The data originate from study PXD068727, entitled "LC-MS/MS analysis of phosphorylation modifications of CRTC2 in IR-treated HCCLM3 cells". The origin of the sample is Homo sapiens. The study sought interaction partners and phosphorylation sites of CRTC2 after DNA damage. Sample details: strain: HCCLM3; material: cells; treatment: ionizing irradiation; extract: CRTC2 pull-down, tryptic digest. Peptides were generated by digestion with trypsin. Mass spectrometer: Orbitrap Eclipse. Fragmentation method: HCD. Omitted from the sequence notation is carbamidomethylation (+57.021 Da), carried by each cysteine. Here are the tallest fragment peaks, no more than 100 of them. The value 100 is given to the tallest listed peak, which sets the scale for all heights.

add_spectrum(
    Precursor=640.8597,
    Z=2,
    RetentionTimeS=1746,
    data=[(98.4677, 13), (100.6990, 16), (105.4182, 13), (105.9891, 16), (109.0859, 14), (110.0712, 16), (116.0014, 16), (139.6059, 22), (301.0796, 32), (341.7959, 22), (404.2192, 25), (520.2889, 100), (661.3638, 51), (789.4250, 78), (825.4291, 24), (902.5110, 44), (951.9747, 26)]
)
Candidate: LQHLQASLSQR
Probability correct: 90%
Modified residues: none; Molecular formula: C54H93N19O17; Intensity explained: 55%; Bond coverage: 4 of 10; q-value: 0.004; From protein: ATP-dependent DNA helicase Q4 (RECQL4, O94761); Protein's organism: Homo sapiens; Observed mass: 1279.705 Da
Ions assigned: 110.0712 [Imm-H], 520.2889 [y9^2], 661.3638 [y6], 789.4250 [y7], 902.5110 [y8]